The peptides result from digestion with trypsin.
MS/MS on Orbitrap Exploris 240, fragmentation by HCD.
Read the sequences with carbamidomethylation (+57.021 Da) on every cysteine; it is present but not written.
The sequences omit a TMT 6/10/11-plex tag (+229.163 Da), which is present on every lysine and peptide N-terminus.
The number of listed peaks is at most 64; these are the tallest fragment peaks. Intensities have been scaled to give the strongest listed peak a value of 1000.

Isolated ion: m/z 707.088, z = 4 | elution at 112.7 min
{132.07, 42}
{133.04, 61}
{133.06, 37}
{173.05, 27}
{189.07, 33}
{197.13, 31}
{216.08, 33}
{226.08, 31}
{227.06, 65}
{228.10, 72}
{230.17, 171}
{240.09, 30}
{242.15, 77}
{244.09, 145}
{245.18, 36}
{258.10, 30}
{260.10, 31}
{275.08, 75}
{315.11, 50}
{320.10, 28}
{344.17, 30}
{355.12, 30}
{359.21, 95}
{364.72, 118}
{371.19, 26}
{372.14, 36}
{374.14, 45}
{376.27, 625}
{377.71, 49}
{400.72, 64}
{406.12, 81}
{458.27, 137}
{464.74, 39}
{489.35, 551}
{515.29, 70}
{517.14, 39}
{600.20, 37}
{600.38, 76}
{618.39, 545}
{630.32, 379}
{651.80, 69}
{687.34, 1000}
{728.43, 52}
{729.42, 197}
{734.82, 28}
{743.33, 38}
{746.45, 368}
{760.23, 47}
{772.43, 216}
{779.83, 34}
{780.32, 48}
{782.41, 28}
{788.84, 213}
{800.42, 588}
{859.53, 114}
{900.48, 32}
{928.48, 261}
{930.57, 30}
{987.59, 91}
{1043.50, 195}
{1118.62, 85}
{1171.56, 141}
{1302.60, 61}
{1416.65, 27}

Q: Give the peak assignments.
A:
y_1 376.27
y_2 489.35
y_2^2 245.18
y_3 618.39
y_4 746.45
y_5 859.53
y_6 930.57
y_7 987.59
y_8 1118.62
b_1 359.21
b_2 458.27
b_3 515.29
b_4 630.32
b_5 687.34
b_6 800.42
b_7 928.48
b_8 1043.50
b_9 1171.56
b_10 1302.60
b_11 1416.65
y_3-H2O 600.38
y_4-H2O 728.43
y_4-NH3 729.42
y_4-H2O^2 364.72
b_6-H2O 782.41
a_6 772.43
a_7 900.48
GD internal 173.05
MG internal 189.07
QE-H2O internal 240.09
LQ internal 242.15
QD internal 244.09
QE internal 258.10
QM internal 260.10
NC internal 275.08
MMG internal 320.10
LQE internal 371.19
QDQ internal 372.14
QMN internal 374.14
MNC internal 406.12
imm C(cam) 133.04
cleaved tag 230.17

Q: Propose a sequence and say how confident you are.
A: EVGDGLQDQMNCMMGALQELK - very strong

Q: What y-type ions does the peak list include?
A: y1, y2, y3, y4, y5, y6, y7 and y8.

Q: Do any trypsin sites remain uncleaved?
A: No missed cleavages.

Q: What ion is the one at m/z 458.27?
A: The ion observed at m/z 458.27 is b_2. It represents the first 2 residues (EV), charge 1+.

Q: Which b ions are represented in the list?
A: b1, b2, b3, b4, b5, b6, b7, b8, b9, b10 and b11.